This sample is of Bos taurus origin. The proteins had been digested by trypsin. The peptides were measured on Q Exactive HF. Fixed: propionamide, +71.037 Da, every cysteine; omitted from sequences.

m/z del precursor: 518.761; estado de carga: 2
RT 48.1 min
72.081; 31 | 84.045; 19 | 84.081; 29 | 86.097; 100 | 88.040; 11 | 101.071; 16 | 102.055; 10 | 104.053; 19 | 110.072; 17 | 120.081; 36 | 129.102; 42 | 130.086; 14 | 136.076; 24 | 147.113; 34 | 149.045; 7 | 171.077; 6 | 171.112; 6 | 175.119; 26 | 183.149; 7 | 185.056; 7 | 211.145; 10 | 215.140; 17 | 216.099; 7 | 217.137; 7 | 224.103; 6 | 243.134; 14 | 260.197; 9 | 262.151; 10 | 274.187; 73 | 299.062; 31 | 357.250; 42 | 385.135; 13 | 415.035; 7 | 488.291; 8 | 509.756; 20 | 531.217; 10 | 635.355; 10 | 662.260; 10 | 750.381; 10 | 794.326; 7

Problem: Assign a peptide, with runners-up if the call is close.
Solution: QSADFMPLK [very strong]

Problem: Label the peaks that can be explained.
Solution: Imm-L/I = 86.097, y3 = 357.250, y1-18 = 129.102, Imm-F = 120.081, y1 = 147.113, Imm-K-17 = 84.081, prec-18^2 = 509.756, Imm-M = 104.053, Imm-Q-17 = 84.045, a1 = 101.071, y1-17 = 130.086, b4-17 = 385.135, Imm-D = 88.040, b6-18 = 662.260, b5-18 = 531.217, y6 = 750.381, int(PL) = 211.145, y5 = 635.355, y2 = 260.197, y4 = 488.291, b2 = 216.099, int(PL-28) = 183.149

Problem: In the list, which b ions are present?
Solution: b2.